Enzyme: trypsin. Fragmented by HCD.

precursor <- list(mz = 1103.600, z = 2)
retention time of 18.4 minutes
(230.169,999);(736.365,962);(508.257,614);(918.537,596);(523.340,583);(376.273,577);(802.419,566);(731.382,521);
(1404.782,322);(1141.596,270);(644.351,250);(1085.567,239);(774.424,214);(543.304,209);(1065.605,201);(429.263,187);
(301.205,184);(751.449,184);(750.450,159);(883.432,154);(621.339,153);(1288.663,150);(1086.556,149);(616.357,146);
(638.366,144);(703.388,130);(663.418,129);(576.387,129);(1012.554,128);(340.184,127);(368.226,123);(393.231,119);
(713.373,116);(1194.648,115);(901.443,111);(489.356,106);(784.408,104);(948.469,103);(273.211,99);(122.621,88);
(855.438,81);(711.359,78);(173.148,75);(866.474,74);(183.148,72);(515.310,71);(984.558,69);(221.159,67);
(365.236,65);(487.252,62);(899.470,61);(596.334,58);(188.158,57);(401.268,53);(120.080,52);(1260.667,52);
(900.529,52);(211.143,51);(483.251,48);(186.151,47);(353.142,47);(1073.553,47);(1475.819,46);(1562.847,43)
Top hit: [TMT6plex]-AQNTSAPIEFPASSSIK[TMT6plex]
Reliability: high
Theoretical neutral mass: 2205.2047 Da
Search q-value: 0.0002
Precursor neutral mass: 2205.185 Da
Stretches of unproven order: P11-A12
Peak identities: 120.080 is imm. F, 183.148 is PI-CO internal, 211.143 is PI internal, 230.169 is whole tag, 273.211 is a1, 301.205 is b1, 340.184 is PIE internal, 376.273 is y1, 401.268 is a2, 429.263 is b2, 487.252 is PIEF internal, 489.356 is y2, 515.310 is a3, 543.304 is b3, 576.387 is y3, 616.357 is a4, 644.351 is b4, 663.418 is y4, 703.388 is a5, 713.373 is b5-H2O, 731.382 is b5, 750.450 is y5, 774.424 is a6, 784.408 is b6-H2O, 802.419 is b6, 899.470 is b7, 900.529 is y7-H2O, 918.537 is y7, 984.558 is a8, 1012.554 is b8, 1065.605 is y8, 1141.596 is b9, 1194.648 is y9, 1260.667 is a10, 1288.663 is b10, 1404.782 is y11, 1475.819 is y12, 1562.847 is y13